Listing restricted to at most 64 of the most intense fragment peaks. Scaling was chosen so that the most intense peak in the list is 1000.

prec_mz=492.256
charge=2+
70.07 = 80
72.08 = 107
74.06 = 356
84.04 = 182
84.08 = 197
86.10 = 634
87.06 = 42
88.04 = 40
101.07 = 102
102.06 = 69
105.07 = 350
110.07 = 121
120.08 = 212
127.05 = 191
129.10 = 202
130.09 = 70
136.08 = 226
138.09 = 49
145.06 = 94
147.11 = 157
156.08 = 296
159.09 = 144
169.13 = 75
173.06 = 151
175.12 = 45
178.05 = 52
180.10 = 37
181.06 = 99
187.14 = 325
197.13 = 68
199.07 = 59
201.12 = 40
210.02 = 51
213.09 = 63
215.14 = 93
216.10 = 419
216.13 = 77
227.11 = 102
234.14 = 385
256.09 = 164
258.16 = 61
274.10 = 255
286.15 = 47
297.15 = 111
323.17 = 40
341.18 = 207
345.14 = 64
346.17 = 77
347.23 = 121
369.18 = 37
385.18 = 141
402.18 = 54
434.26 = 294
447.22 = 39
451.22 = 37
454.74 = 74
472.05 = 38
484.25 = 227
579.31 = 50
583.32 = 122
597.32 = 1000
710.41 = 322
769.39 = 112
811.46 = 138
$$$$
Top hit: GDTLYSISK, very high
Formula: C43H70N10O16 | Theoretical neutral mass: 982.4971 Da | Bonds covered: 7 of 8 | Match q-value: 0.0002 | Order taken from the database: G1-D2
Peak labels:
y1	147.11
y2	234.14
y3	347.23
y4	434.26
y5	597.32
y6	710.41
y7	811.46
b2	173.06
b3	274.10
y1-H2O	129.10
y1-NH3	130.09
y2-H2O	216.13
y5-H2O	579.31
y8-H2O 2+	454.74
b3-H2O	256.09
b4-H2O	369.18
a2	145.06
int(TL-CO)	187.14
int(TL-H2O)	197.13
int(SI)	201.12
int(TL)	215.14
int(YSIS)	451.22
imm(T)	74.06
imm(K-NH3)	84.08
imm(L/I)	86.10
imm(D)	88.04
imm(Y)	136.08

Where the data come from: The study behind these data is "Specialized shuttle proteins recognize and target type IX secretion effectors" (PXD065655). The biological source of the sample is Flavobacterium johnsoniae. Sample conditions: strain: CJ1827 (streptomycin-resistant derivative of ATCC 17061); material: cell lysate; medium: Casitone Yeast Extract (CYE); extract: anti-GFP co-immunoprecipitation after DSSO cross-linking. Proteins were subjected to digestion with trypsin. For these measurements the instrument was Q Exactive Plus. Where isotope peaks gave a fragment's charge, it was converted to its singly charged m/z.